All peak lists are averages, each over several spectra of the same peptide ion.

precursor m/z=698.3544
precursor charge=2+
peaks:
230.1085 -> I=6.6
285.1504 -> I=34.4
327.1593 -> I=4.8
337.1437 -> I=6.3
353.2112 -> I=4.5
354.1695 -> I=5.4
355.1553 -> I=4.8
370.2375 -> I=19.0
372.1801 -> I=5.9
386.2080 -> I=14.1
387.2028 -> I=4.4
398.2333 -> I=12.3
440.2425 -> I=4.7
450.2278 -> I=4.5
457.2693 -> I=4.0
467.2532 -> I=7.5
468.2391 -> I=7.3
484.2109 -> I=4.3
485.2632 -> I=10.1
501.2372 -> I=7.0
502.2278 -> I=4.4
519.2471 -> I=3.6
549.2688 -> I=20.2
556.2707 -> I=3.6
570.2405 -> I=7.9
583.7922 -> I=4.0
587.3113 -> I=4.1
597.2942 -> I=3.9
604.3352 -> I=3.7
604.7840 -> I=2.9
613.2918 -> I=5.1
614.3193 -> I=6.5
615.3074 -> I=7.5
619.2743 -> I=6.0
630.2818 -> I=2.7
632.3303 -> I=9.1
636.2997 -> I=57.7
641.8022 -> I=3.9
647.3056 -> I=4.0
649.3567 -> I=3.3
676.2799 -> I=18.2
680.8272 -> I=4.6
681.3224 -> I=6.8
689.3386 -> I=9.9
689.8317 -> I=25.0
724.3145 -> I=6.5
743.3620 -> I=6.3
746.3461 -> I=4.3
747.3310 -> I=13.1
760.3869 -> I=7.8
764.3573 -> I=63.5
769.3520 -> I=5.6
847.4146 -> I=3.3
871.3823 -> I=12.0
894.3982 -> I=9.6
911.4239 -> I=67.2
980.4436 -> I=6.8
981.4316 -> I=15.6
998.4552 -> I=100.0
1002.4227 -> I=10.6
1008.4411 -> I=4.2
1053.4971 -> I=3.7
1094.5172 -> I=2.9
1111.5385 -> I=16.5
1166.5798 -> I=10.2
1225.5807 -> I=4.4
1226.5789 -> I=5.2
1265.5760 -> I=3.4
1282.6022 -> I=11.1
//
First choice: IGNLSFQSYRPN (prob. 99%)
Modifications: none; Chemical formula: C62H94N18O19; Calculated monoisotopic mass: 1394.6943 Da; Backbone bonds with an ion: 10 of 11; Source protein: Cytochrome f (petA, P46617); Position in protein: 132-143; Organism: Zea mays; Order not shown by the fragments: P11-N12
Peaks accounted for: y2 (230.1085), y3 (386.2080), y4 (549.2688), y5 (636.2997), y6 (764.3573), y7 (911.4239), y8 (998.4552), y9 (1111.5385), y9 2+ (556.2707), y10 (1225.5807), y10 2+ (613.2918), y11 (1282.6022), y11 2+ (641.8022), b3 (285.1504), b4 (398.2333), b5 (485.2632), b6 (632.3303), b7 (760.3869), b8 (847.4146), b10 (1166.5798), b10 2+ (583.7922), y5-NH3 (619.2743), y6-H2O (746.3461), y6-NH3 (747.3310), y7-NH3 (894.3982), y8-H2O (980.4436), y8-NH3 (981.4316), y9-NH3 (1094.5172), y10-NH3 2+ (604.7840), y11-NH3 (1265.5760), b5-H2O (467.2532), b5-NH3 (468.2391), b6-H2O (614.3193), b6-NH3 (615.3074), b7-NH3 (743.3620), a4 (370.2375), a5 (457.2693), a6 (604.3352), prec-H2O 2+ (689.3386), prec-NH3 2+ (689.8317), internal GNLS (372.1801), y10 isotope (1226.5789)

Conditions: Material from Zea mays was analysed. Precursors were fragmented using CID.